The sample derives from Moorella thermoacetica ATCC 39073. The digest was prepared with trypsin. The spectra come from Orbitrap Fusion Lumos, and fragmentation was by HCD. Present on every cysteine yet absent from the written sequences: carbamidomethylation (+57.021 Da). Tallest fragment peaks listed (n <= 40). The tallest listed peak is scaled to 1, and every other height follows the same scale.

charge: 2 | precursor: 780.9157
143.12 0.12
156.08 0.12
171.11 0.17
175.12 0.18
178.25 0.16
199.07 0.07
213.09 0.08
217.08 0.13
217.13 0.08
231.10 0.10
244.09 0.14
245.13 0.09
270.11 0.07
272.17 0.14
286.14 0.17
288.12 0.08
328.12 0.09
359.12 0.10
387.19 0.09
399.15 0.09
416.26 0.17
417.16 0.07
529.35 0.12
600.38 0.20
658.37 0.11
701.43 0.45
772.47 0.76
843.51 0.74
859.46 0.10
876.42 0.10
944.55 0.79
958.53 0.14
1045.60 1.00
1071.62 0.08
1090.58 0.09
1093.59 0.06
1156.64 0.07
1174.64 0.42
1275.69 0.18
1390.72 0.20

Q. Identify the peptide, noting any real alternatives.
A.
* VADTETTAATALGALR	0.99

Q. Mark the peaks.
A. 143.12 = a2, 171.11 = b2, 175.12 = y1, 199.07 = internal DT-H2O, 213.09 = internal TE-H2O, 217.08 = internal DT, 231.10 = internal TE, 270.11 = internal ADT-H2O, 286.14 = b3, 288.12 = internal ADT, 387.19 = b4, 416.26 = y4, 417.16 = internal ADTE, 529.35 = y5, 600.38 = y6, 701.43 = y7, 772.47 = y8, 843.51 = y9, 944.55 = y10, 1045.60 = y11, 1156.64 = y12-H2O, 1174.64 = y12, 1275.69 = y13, 1390.72 = y14